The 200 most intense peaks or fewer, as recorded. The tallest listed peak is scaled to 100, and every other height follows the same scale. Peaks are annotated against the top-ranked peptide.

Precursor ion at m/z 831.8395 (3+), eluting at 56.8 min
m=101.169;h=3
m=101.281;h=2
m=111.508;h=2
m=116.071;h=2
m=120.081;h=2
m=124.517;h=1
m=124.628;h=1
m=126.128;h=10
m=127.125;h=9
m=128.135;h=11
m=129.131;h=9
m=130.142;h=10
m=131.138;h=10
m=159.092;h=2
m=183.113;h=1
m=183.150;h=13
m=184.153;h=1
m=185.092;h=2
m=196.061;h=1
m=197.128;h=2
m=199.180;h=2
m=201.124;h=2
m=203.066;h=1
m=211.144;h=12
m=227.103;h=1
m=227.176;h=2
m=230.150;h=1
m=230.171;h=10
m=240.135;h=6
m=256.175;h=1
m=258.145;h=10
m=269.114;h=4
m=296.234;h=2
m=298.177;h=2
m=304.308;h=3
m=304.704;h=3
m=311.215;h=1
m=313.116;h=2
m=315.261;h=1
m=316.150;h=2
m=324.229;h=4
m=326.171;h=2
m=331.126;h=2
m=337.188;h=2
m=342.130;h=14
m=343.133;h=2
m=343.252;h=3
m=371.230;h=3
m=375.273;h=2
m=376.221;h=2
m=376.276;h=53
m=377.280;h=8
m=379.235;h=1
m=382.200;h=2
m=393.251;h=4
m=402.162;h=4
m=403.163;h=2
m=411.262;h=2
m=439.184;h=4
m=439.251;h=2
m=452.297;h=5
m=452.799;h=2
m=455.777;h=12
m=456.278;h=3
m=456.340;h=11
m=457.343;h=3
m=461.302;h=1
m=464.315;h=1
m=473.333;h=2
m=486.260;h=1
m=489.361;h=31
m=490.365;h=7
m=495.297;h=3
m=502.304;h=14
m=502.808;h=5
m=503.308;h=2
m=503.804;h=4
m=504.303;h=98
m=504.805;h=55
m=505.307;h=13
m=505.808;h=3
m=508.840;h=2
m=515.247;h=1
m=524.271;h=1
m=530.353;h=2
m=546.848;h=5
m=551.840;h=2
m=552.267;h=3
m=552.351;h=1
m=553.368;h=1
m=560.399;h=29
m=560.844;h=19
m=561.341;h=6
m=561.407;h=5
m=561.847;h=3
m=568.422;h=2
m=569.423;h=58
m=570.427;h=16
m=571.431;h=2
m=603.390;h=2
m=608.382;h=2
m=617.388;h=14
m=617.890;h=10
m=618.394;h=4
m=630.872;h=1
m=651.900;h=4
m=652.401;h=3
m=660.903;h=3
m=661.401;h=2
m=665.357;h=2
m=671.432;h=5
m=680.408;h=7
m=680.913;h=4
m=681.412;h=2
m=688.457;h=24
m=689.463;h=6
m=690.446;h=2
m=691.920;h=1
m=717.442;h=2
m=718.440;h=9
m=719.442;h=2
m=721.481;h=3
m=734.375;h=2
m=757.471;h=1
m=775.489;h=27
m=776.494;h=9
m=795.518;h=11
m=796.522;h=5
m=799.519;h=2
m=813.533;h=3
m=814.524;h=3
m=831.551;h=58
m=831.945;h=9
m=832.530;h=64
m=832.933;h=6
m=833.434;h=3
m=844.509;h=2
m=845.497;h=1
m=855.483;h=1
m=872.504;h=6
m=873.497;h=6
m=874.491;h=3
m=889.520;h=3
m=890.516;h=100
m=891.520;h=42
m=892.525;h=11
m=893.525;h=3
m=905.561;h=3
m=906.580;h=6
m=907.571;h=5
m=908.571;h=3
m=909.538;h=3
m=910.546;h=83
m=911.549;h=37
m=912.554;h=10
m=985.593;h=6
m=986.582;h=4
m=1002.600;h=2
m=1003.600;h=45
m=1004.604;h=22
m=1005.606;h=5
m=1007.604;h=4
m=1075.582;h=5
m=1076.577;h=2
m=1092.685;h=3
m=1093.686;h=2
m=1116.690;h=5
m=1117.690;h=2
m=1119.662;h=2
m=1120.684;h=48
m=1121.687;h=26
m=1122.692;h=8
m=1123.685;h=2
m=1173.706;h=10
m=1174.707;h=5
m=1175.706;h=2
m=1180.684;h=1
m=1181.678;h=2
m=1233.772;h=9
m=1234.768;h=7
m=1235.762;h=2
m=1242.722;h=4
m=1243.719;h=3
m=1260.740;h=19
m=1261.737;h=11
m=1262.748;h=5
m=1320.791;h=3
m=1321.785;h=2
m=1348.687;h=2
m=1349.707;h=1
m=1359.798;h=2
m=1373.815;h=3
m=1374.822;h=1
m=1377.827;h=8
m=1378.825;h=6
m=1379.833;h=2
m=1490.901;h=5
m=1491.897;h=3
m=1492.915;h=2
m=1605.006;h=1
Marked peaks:
376.276: y1
489.361: y2
560.399: y3
688.457: y4
775.489: y5
890.516: y6
1003.600: y7
502.304: y7²⁺
1116.690: y8
1173.706: y9
1260.740: y10
630.872: y10²⁺
1373.815: y11
343.252: b1
456.340: b2
569.423: b3
795.518: b5
910.546: b6
1007.604: b7
1120.684: b8
1233.772: b9
1320.791: b10
1377.827: b11
1490.901: b12
671.432: y4-NH3
757.471: y5-H2O
872.504: y6-H2O
873.497: y6-NH3
985.593: y7-H2O
986.582: y7-NH3
1242.722: y10-H2O
315.261: a1
1092.685: a8
183.113: internal IS-H2O
183.150: internal LP-CO
199.180: internal LL-CO
201.124: internal IS
203.066: internal N(+0.98)S
211.144: internal LP
227.103: internal PE
227.176: internal LL
240.135: internal ISG-H2O
258.145: internal ISG
313.116: internal N(+0.98)SQ-H2O
316.150: internal LN(+0.98)S
324.229: internal LLP
326.171: internal DPL
331.126: internal N(+0.98)SQ
342.130: internal PED
371.230: internal LISG
402.162: internal N(+0.98)SQA
411.262: internal PLIS
439.184: internal PEDP
552.267: internal PEDPL
230.171: cleaved tag
126.128: tag reporter
127.125: tag reporter
128.135: tag reporter
129.131: tag reporter
130.142: tag reporter
131.138: tag reporter
184.153: internal LP-CO 13C
343.133: internal PED 13C
377.280: y1 13C
403.163: internal N(+0.98)SQA 13C
457.343: b2 13C
490.365: y2 13C
502.808: y7²⁺ 13C
503.308: y7²⁺ 13C2
561.407: y3 13C
570.427: b3 13C
571.431: b3 13C2
689.463: y4 13C
776.494: y5 13C
796.522: b5 13C
891.520: y6 13C
892.525: y6 13C2
893.525: y6 13C3
911.549: b6 13C
912.554: b6 13C2
1004.604: y7 13C
1005.606: y7 13C2
1093.686: a8 13C
1117.690: y8 13C
1121.687: b8 13C
1122.692: b8 13C2
1174.707: y9 13C
1175.706: y9 13C2
1234.768: b9 13C
1235.762: b9 13C2
1243.719: y10-H2O 13C
1261.737: y10 13C
1262.748: y10 13C2
1321.785: b10 13C
1374.822: y11 13C
1378.825: b11 13C
1379.833: b11 13C2
1491.897: b12 13C
Putative peptide: (+229.16)-LLLPEDPLISGLLN(+0.98)SQALK(+229.16)
ID confidence: very strong, 99%
Alternatives: -
Modifications: a TMT 6/10/11-plex tag on the N-terminus, deamidation on N14 and a TMT 6/10/11-plex tag on K19 | Calculated monoisotopic mass: 2492.4871 Da | Bonds covered: 17 of 18 | Observed mass: 2492.497 Da | Order taken from the database: P4-E5

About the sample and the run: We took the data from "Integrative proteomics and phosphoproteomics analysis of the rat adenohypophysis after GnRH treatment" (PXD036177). The specimen is from Rattus norvegicus. The sample: material: adenohypophysis; multiplexed conditions: negative control and GnRH (gonadorelin) treated. The digestion used trypsin. Instrument = Q Exactive HF; fragmentation = HCD.